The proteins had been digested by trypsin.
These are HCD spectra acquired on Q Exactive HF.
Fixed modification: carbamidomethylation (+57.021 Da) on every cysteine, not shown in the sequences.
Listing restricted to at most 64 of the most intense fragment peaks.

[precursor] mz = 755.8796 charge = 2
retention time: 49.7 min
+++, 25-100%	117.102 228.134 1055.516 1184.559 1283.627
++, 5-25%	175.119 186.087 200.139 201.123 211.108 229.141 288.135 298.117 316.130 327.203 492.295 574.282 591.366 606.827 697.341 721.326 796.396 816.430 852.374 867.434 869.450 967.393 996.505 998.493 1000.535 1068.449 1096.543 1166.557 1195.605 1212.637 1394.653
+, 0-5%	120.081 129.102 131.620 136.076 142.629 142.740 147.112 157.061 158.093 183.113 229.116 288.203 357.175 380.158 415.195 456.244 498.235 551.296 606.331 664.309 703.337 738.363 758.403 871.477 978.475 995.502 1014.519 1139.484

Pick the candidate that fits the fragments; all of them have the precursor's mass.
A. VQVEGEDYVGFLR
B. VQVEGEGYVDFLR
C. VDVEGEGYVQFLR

A, that is, VQVEGEDYVGFLR.

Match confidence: 99%
Fragment annotation:
120.081: Imm-F
136.076: Imm-Y
158.093: y(1)-NH3+
175.119: y(1)+
200.139: a(2)+
211.108: b(2)-NH3+
228.134: b(2)+
288.203: y(2)+
327.203: b(3)+
357.175: QVE internal
456.244: b(4)+
492.295: y(4)+
591.366: y(5)+
697.341: y(12)-H2O++
869.450: y(7)+
998.493: y(8)+
1055.516: y(9)+
1166.557: y(10)-H2O+
1184.559: y(10)+
1283.627: y(11)+
1394.653: y(12)-NH3+
Likely also present: IPSAVGYQPTLATDMGTMQER (3+), giving y(5)+ 664.309, y(6)+ 721.326, b(8)+ 816.430, y(7)+ 852.374, y(8)+ 967.393, b(10)+ 1014.519, y(9)+ 1068.449, y(10)+ 1139.484